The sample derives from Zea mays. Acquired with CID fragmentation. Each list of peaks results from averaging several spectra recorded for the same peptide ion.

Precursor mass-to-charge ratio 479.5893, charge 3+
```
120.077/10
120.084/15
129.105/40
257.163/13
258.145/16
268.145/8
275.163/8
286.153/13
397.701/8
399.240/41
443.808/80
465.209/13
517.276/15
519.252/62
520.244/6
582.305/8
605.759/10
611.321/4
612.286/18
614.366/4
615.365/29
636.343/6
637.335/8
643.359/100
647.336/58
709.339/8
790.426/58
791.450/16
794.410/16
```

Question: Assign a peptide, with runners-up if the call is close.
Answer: {"ERLPFFKDEQK": "99%"}

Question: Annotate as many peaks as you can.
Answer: 519.252 [y4]; 647.336 [y5]; 794.410 [y6]; 397.701 [y6²⁺]; 286.153 [b2]; 399.240 [b3]; 643.359 [b5]; 790.426 [b6]; 517.276 [b8²⁺]; 129.105 [y1-H2O]; 257.163 [y2-H2O]; 258.145 [y2-NH3]; 268.145 [b2-H2O]; 615.365 [a5]; 520.244 [internal-FKDE]

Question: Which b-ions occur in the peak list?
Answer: b2, b3, b5, b6 and b8.